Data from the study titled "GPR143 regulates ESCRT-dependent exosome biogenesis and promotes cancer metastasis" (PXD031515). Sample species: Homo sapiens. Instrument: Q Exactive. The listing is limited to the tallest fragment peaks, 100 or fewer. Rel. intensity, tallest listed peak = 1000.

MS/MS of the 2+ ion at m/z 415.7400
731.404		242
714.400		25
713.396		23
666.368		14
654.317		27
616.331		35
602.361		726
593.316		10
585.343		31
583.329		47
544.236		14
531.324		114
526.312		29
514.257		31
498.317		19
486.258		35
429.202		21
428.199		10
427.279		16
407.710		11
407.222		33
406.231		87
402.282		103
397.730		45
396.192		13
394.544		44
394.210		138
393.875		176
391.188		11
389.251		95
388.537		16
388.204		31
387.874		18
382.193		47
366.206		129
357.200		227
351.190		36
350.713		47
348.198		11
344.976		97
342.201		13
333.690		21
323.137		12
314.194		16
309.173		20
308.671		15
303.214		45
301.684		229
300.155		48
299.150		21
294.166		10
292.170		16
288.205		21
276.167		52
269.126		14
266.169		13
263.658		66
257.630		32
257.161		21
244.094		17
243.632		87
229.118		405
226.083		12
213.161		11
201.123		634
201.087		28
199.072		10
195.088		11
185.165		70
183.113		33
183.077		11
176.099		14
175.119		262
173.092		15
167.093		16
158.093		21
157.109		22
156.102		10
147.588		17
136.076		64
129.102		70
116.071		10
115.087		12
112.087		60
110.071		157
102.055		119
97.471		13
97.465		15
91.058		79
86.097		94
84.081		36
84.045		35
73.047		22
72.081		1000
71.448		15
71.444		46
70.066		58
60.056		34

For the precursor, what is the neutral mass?
In daltons, 829.465, from (m/z − 1.00728) × 2.

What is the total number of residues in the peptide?
7 amino acid residues.

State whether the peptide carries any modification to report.
No, nothing to report.

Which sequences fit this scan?
  VEAEVKR (probable)

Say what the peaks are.
175.119	y1
303.214	y2
402.282	y3
531.324	y4
266.169	y4++
602.361	y5
301.684	y5++
731.404	y6
366.206	y6++
229.118	b2
300.155	b3
429.202	b4
157.109	y1-H2O
158.093	y1-NH3
257.161	y4-H2O++
713.396	y6-H2O
357.200	y6-H2O++
201.123	a2
407.222	p-NH3++
173.092	internal-EA-CO
183.077	internal-EA-H2O
201.087	internal-EA
72.081	imm. V
84.045	imm. E-H2O
84.081	imm. K-NH3
102.055	imm. E
112.087	imm. R-NH3